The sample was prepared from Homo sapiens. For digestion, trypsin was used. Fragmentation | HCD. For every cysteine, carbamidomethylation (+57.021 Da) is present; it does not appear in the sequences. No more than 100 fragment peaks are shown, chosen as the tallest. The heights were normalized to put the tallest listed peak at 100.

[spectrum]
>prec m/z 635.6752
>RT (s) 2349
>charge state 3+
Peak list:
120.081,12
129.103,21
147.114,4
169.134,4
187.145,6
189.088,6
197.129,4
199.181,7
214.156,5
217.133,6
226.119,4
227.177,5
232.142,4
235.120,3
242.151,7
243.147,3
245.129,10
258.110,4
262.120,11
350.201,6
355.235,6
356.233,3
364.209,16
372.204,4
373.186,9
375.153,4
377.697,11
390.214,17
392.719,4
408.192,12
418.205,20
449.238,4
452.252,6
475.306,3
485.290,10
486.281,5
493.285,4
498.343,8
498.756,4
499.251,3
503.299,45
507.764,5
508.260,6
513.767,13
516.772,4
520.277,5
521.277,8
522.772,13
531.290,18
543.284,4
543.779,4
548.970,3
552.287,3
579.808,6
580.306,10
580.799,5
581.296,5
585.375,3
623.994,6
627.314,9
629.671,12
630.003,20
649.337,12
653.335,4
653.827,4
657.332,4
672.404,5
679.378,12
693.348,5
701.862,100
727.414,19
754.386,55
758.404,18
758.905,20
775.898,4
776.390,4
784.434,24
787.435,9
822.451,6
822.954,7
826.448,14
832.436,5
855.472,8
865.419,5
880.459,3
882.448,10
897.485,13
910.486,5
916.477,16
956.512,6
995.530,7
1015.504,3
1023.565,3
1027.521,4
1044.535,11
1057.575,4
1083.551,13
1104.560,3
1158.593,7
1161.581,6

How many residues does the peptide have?
17 residues in total.

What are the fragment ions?
120.08 -> immonium F; 129.10 -> y1-H2O; 147.11 -> y1; 214.16 -> internal-LQ-CO; 217.13 -> internal-PF-CO; 226.12 -> internal-QP; 235.12 -> internal-PH; 242.15 -> internal-LQ; 243.15 -> b4-H2O 2+; 245.13 -> internal-PF; 262.12 -> b2; 356.23 -> internal-NKI; 372.20 -> b3-H2O; 373.19 -> b3-NH3; 377.70 -> y8 2+; 390.21 -> b3; 408.19 -> internal-PFY; 449.24 -> y5; 475.31 -> a4; 485.29 -> b4-H2O; 503.30 -> b4; 520.28 -> y6; 521.28 -> internal-IPFY; 552.29 -> internal-FYLQ; 629.67 -> p-H2O 3+; 630.00 -> p-NH3 3+; 649.34 -> internal-PFYLQ; 653.34 -> y12 2+; 657.33 -> y7; 693.35 -> y13-NH3 2+; 701.86 -> y13 2+; 754.39 -> y8; 758.40 -> y14 2+; 758.91 -> y14 2+ M+1; 822.45 -> y15 2+; 822.95 -> y15 2+ M+1; 865.42 -> y9-NH3; 882.45 -> y9; 910.49 -> b7; 995.53 -> y10; 1023.57 -> b8; 1158.59 -> y11

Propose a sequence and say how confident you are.
FNKIPFYLQPHASSGAK, 99%

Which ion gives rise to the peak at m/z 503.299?
The peak at m/z 503.299 comes from b4, that is, the first 4 residues (FNKI), charge 1+.

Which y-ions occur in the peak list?
y1, y5, y6, y7, y8, y9, y10, y11, y12, y13, y14 and y15.